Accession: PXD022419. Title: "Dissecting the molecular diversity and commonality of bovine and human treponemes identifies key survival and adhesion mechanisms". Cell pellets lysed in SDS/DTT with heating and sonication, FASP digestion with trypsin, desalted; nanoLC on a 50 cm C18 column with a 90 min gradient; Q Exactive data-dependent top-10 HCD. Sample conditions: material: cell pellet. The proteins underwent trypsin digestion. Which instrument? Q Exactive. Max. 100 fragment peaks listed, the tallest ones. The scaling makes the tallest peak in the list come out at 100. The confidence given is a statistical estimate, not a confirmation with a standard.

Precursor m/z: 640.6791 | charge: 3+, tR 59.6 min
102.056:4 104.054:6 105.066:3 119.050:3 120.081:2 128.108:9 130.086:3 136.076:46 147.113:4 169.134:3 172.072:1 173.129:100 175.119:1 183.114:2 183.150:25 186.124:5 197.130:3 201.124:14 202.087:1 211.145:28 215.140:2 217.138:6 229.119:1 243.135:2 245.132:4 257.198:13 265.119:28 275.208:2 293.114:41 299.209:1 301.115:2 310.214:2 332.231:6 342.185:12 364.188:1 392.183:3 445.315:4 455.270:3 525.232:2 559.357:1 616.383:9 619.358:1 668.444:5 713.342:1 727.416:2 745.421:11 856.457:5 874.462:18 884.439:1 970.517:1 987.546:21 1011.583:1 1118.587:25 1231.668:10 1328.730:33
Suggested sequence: SIYEVPLMLEEGNLGKK
Estimated probability: 0.99
Runners-up: none close
Mods: none; Error: +4.2 ppm; Matched intensity: 94%; Cleavages seen: 14 of 16; Source protein: CTP synthase (pyrG, A0AA87NRH1)
Fragment ions:
| m/z | ion |
|---|---|
| 147.113 | y1 |
| 275.208 | y2 |
| 332.231 | y3 |
| 445.315 | y4 |
| 559.357 | y5 |
| 616.383 | y6 |
| 745.421 | y7 |
| 874.462 | y8 |
| 987.546 | y9 |
| 1118.587 | y10 |
| 1231.668 | y11 |
| 1328.730 | y12 |
| 201.124 | b2 |
| 364.188 | b3 |
| 130.086 | y1-NH3 |
| 257.198 | y2-H2O |
| 727.416 | y7-H2O |
| 856.457 | y8-H2O |
| 970.517 | y9-NH3 |
| 183.114 | b2-H2O |
| 173.129 | a2 |
| 169.134 | internal VP-CO |
| 172.072 | internal GN |
| 183.150 | internal PL-CO |
| 186.124 | internal GK |
| 197.130 | internal VP |
| 211.145 | internal PL |
| 215.140 | internal LE-CO |
| 217.138 | internal LM-CO |
| 229.119 | internal EV |
| 243.135 | internal LE |
| 245.132 | internal LM |
| 265.119 | internal YE-CO |
| 293.114 | internal YE |
| 299.209 | internal LGK |
| 301.115 | internal EGN |
| 310.214 | internal VPL |
| 342.185 | internal PLM |
| 392.183 | internal YEV |
| 455.270 | internal PLML |
| 102.056 | E immonium |
| 104.054 | M immonium |
| 136.076 | Y immonium |